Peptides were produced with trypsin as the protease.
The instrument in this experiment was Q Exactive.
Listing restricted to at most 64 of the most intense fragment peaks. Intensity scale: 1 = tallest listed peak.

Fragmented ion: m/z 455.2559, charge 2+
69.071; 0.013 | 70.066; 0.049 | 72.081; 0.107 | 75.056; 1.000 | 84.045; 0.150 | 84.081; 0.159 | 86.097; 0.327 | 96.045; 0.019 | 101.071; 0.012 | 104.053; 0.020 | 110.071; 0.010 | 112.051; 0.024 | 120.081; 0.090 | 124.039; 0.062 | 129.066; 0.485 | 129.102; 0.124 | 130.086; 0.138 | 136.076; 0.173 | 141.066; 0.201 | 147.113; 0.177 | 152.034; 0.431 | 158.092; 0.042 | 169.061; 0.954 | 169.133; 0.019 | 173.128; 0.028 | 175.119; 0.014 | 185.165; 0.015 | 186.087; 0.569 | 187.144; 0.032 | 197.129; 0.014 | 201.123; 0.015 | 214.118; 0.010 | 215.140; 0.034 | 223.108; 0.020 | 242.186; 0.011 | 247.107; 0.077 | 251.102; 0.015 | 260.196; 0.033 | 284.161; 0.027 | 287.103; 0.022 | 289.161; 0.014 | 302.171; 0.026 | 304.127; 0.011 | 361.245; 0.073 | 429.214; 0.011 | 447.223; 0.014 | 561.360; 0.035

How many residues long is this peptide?
8 residues.

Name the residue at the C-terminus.
K = lysine.

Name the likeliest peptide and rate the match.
{"GQYSITIK": "99%"}

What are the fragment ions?
147.113  y1+ +K
260.196  y2+ +I
361.245  y3+ +T
561.360  y5+ +SI
186.087  b2+ +GQ
129.102  y1-H2O+
130.086  y1-NH3+
242.186  y2-H2O+
169.061  b2-NH3+
158.092  a2+
173.128  internal-SI-CO
187.144  internal-IT-CO
197.129  internal-IT-H2O
201.123  internal-SI
215.140  internal-IT
223.108  internal-YS-CO
251.102  internal-YS
284.161  internal-SIT-H2O
302.171  internal-SIT
84.045  Q-NH3 immonium
84.081  K-NH3 immonium
86.097  L/I immonium
101.071  Q immonium
136.076  Y immonium

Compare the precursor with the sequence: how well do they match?
Computed m/z 455.2556, giving +0.6 ppm error.

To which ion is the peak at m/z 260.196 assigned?
That peak, m/z 260.196, is y2+: the last 2 residues (IK), charge 1+.